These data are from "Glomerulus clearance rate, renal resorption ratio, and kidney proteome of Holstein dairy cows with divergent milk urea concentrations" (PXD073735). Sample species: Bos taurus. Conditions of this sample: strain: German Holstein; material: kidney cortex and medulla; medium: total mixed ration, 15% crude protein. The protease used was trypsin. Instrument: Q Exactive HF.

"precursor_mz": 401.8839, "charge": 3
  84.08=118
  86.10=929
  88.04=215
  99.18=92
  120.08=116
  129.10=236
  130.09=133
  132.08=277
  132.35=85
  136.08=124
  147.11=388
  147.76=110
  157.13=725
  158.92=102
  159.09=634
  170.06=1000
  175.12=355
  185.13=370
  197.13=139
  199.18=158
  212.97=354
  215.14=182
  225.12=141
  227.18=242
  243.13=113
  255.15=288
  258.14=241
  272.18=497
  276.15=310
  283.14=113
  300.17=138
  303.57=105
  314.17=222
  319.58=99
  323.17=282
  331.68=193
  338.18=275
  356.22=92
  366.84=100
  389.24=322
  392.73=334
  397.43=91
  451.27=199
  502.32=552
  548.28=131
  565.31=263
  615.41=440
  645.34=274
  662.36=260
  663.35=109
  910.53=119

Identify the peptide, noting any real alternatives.
* ALELDPNLYR - secure, 99%

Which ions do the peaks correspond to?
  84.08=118 ?
  86.10=929 immonium L/I
  88.04=215 immonium D
  99.18=92 ?
  120.08=116 ?
  129.10=236 ?
  130.09=133 ?
  132.08=277 ?
  132.35=85 ?
  136.08=124 immonium Y
  147.11=388 ?
  147.76=110 ?
  157.13=725 a2
  158.92=102 ?
  159.09=634 ?
  170.06=1000 ?
  175.12=355 y1
  185.13=370 b2
  197.13=139 ?
  199.18=158 ?
  212.97=354 ?
  215.14=182 ?
  225.12=141 ?
  227.18=242 ?
  243.13=113 ?
  255.15=288 ?
  258.14=241 ?
  272.18=497 ?
  276.15=310 ?
  283.14=113 ?
  300.17=138 ?
  303.57=105 ?
  314.17=222 b3
  319.58=99 ?
  323.17=282 y5-NH3 2+
  331.68=193 y5 2+
  338.18=275 y2
  356.22=92 int(LEL)
  366.84=100 ?
  389.24=322 ?
  392.73=334 ?
  397.43=91 ?
  451.27=199 y3
  502.32=552 ?
  548.28=131 y4-NH3
  565.31=263 y4
  615.41=440 ?
  645.34=274 y5-NH3
  662.36=260 y5
  663.35=109 ?
  910.53=119 ?

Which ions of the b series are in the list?
b2 and b3.

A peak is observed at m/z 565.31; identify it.
The identity of the m/z 565.31 peak is y4: the last 4 residues (NLYR), charge 1+.